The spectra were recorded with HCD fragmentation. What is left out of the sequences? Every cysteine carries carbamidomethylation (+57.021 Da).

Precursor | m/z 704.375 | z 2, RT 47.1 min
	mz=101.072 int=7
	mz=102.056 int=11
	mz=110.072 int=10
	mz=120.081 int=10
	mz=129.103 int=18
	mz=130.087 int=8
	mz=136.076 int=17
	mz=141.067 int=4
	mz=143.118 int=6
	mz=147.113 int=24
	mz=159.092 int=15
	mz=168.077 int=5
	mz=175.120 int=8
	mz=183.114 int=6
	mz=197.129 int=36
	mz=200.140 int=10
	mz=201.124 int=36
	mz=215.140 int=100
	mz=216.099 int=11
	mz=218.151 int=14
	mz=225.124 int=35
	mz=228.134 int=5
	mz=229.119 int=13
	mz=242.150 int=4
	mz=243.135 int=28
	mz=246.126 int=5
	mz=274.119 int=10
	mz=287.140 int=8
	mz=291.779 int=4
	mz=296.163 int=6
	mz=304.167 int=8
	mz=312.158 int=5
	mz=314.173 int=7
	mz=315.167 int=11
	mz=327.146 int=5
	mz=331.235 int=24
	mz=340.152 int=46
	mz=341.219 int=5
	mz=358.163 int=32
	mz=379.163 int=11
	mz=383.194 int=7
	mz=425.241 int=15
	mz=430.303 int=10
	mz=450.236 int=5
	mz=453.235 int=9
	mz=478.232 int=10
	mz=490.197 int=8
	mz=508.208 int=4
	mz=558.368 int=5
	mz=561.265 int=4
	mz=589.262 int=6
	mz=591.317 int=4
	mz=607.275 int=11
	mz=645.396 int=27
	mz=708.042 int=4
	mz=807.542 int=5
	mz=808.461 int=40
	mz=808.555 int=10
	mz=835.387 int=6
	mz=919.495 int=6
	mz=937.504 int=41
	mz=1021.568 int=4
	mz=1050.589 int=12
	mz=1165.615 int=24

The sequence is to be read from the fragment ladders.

From precursor m/z 704.375 and charge 2+, the neutral mass comes to 1406.735 Da.

The y series goes from the C-terminus, and its starting value is water plus a proton (19.018):
y1 147.113: +128.095 = K
y2 218.151: +71.038 = A
y3 331.235: +113.084 = L/I
y4 430.303: +99.068 = V
y5 558.368: +128.065 = Q
y6 645.396: +87.028 = S
y7 808.461: +163.065 = Y
y8 937.504: +129.043 = E
y9 1050.589: +113.085 = L/I
y10 1165.615: +115.026 = D
How far from the last y ion to MH+? 242.13 = maybe E + L/I, or K + N; order not shown

b series, read from the N-terminus, beginning at a proton (1.007):
b2 243.135: +242.128 = maybe E + L/I, or K + N; order not shown
b3 358.163: +115.028 = D

Reading, N- to C-terminus: (242.128 Da)DLEYSQVLAK (unresolved stretches are given as masses). I and L are not distinguished.

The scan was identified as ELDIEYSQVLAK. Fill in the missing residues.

EL weighs 242.127, for the gap of 242.128.
Total: 1406.729 Da calculated, 1406.735 Da from the precursor.

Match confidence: 0.99
Peaks accounted for:
215.140  a2
340.152  b3-H2O
937.504  y8
808.461  y7
201.124  y2-NH3
225.124  b2-H2O
358.163  b3
243.135  b2
645.396  y6
147.113  y1
1165.615  y10
331.235  y3
129.103  y1-H2O
136.076  imm. Y
218.151  y2
229.119  int(LD)
1050.589  y9
315.167  int(SQV)
379.163  int(YSQ)
216.099  int(SQ)
102.056  a1
430.303  y4
478.232  int(YSQV)
200.140  y2-H2O
453.235  b4-H2O
130.087  y1-NH3
101.072  imm. Q
919.495  y8-H2O
341.219  int(QVL)
558.368  y5
228.134  int(QV)
508.208  int(EYSQ)